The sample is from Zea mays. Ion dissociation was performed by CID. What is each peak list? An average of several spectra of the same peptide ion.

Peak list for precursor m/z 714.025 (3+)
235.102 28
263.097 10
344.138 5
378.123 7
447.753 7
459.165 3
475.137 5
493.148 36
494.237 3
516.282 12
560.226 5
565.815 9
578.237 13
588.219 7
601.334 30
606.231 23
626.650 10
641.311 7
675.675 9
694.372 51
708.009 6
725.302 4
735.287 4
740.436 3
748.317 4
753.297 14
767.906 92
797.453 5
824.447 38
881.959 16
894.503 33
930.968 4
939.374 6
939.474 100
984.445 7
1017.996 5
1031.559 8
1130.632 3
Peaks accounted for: y7 = 740.44, y8 = 797.45, y9 = 894.50, y9²⁺ = 447.75, y10 = 1031.56, y10²⁺ = 516.28, y11 = 1130.63, y11²⁺ = 565.82, y12²⁺ = 601.33, y13²⁺ = 694.37, y14²⁺ = 767.91, y15²⁺ = 824.45, y16²⁺ = 881.96, y17²⁺ = 939.47, y17³⁺ = 626.65, y18³⁺ = 675.68, b2 = 263.10, b3 = 378.12, b4 = 493.15, b5 = 606.23, b6 = 753.30, b7 = 939.37, y17-NH3²⁺ = 930.97, b4-H2O = 475.14, b5-H2O = 588.22, b6-H2O = 735.29, a2 = 235.10, a5 = 578.24, a6 = 725.30, parent-H2O³⁺ = 708.01, int(N(+0.98)DI) = 344.14, int(WAVH) = 494.24
Suggested sequence: DFN(+0.98)DIFWAVHPGGPAILNR
Conf.: 99%
Modified residues: deamidation on N3
Calculated monoisotopic mass: 2139.0538 Da
Cleavages seen: 12 of 18
Residues whose order the peaks leave open: G13-R19